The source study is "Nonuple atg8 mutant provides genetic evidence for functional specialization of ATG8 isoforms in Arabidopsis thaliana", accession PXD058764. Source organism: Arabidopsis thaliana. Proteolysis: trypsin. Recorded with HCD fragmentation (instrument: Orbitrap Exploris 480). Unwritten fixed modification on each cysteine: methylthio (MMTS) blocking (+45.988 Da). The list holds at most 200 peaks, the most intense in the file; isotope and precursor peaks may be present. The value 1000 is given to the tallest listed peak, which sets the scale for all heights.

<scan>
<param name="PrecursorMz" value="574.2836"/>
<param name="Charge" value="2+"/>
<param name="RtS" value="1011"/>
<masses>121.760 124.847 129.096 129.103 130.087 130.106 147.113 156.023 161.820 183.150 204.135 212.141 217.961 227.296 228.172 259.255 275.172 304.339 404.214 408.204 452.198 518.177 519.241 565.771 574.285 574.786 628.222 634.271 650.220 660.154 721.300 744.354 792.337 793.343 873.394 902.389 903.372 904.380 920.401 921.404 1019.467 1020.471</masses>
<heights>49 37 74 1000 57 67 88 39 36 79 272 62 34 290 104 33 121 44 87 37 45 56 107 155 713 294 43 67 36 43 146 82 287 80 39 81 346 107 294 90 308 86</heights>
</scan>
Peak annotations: 129.103 [y1-H2O] | 130.087 [y1-NH3] | 130.106 [y1-H2O 13C] | 147.113 [y1] | 204.135 [y2] | 228.172 [b2] | 275.172 [y3] | 404.214 [y4] | 519.241 [y5] | 565.771 [precursor-NH3++] | 574.285 [precursor++] | 574.786 [precursor++ 13C] | 634.271 [y6] | 721.300 [y7] | 744.354 [b7] | 792.337 [y8] | 793.343 [y8 13C] | 873.394 [b8] | 902.389 [y9-H2O] | 903.372 [y9-NH3] | 904.380 [y9-NH3 13C] | 920.401 [y9] | 921.404 [y9 13C] | 1019.467 [y10] | 1020.471 [y10 13C]
Call: KVQASDDEAGK, probability 99%
PTMs: none
Chemical formula: C46H78N14O20
Calculated monoisotopic mass: 1146.5517 Da
Precursor mass error: +0.8 ppm